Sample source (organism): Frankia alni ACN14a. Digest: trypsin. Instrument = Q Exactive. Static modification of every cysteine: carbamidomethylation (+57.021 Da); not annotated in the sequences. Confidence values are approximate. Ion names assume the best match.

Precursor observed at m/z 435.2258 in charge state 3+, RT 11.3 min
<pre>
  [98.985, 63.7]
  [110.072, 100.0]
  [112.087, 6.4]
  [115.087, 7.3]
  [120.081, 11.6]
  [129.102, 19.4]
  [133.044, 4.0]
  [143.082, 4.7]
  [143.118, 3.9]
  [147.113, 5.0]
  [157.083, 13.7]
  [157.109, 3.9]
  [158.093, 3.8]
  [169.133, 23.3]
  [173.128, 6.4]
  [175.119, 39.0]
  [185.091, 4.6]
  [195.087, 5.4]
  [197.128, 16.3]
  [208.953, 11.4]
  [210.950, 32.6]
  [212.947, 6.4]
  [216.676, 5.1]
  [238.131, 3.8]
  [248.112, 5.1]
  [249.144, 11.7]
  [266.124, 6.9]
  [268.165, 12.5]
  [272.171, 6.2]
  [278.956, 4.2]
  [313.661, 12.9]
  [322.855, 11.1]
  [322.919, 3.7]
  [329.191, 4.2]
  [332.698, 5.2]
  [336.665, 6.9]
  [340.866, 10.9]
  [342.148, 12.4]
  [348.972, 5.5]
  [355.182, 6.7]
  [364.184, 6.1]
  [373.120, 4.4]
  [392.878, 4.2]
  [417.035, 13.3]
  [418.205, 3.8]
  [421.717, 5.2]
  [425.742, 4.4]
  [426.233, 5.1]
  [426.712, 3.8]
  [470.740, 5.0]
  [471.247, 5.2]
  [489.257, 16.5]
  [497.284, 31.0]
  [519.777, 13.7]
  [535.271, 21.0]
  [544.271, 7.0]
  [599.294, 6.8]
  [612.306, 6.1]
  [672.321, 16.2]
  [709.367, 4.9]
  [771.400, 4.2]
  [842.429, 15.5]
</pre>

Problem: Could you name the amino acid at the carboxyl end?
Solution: That is arginine (R).

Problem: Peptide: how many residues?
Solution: Peptide length = 12 residues.

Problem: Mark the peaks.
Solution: {"imm H": 110.07, "imm R-NH3": 112.09, "imm C(cam)": 133.04, "y1-H2O": 157.11, "y1-NH3": 158.09, "y1": 175.12, "a3": 238.13, "b3-H2O": 248.11, "b3": 266.12, "int. PVA": 268.17, "y5++": 336.67, "y7++": 421.72, "y8++": 471.25, "y9++": 519.78, "y4": 535.27, "y5": 672.32, "y6": 771.40, "y7": 842.43}

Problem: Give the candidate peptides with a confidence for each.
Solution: AGHPVAVHCVTR
Probability: 0.99

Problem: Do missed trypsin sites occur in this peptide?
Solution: None present.